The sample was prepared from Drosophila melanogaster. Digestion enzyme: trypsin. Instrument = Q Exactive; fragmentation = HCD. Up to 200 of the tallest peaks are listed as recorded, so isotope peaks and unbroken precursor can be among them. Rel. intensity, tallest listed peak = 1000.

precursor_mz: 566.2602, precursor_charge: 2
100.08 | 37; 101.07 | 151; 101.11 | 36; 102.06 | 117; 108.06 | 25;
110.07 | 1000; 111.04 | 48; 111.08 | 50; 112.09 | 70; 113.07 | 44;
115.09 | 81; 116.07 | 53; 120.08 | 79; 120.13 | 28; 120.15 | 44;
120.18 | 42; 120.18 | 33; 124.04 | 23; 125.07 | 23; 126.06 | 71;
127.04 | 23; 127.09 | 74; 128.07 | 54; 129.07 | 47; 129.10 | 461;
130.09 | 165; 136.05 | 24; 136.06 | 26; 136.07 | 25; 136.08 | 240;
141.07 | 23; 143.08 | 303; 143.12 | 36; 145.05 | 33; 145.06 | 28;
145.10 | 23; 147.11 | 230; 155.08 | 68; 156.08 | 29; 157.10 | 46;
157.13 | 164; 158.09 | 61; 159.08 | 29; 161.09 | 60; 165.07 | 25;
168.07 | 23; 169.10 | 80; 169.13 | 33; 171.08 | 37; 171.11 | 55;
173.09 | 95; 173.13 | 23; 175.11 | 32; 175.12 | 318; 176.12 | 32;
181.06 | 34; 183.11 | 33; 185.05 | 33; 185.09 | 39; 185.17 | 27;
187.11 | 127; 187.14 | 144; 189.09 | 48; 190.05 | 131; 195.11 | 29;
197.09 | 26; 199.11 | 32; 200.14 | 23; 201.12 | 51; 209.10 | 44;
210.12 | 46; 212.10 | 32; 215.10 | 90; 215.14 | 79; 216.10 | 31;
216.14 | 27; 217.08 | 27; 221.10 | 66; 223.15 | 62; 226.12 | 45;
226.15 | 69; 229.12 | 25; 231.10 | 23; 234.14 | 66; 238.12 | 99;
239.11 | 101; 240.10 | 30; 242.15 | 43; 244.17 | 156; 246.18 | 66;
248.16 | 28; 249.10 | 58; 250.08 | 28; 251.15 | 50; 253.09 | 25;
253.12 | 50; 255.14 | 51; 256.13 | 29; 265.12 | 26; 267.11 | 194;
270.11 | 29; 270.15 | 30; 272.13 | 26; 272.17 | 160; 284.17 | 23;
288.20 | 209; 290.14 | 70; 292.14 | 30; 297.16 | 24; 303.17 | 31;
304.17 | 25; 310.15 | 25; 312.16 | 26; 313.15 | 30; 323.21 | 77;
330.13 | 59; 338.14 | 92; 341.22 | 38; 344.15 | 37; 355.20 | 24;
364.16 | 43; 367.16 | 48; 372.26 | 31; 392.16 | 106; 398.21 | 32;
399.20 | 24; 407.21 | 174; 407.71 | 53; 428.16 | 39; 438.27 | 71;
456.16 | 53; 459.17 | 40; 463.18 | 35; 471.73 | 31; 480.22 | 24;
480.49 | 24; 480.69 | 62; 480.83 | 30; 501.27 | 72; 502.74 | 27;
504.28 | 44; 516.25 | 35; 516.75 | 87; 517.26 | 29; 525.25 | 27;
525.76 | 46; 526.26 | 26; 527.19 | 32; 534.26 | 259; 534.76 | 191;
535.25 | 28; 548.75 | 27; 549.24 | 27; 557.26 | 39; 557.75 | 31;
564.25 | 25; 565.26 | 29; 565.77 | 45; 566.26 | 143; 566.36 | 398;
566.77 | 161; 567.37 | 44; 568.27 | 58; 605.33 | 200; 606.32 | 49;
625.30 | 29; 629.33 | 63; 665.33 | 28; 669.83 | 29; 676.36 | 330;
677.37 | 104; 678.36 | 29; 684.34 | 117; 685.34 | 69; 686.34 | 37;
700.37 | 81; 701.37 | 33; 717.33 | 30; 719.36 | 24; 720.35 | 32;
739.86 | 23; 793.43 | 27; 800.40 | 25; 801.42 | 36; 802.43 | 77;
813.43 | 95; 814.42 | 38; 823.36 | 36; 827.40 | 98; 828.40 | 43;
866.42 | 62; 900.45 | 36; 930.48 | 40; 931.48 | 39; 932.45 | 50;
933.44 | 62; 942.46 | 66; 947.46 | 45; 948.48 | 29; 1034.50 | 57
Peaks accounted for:
ion	m/z
E immonium	102.06
H immonium	110.07
H immonium isotope	111.08
R-NH3 immonium	112.09
y1-NH3	158.09
y1	175.12
y1 isotope	176.12
b1	190.05
y2	288.20
int. HAT-H2O	292.14
y5++	303.17
int. HAT	310.15
int. EHA	338.14
b3-CH4SO	392.16
y7-H2O++	398.21
y7++	407.21
y7++ isotope	407.71
a3	428.16
b3	456.16
y8++	471.73
y4	504.28
b4	527.19
precursor-CH4SO++	534.26
precursor-CH4SO++ isotope	534.76
y5	605.33
y6	676.36
y6 isotope	677.37
y7	813.43
y8	942.46
Call: (ac)-M(ox)EHATSELR - 99%
Modifications: acetylation on the N-terminus and oxidation on M1
Monoisotopic mass: 1130.5026 Da
Precursor mass error: +2.8 ppm
Matched intensity: 29%
Cleavages seen: 7 of 8
Residues whose order the peaks leave open: S6-E7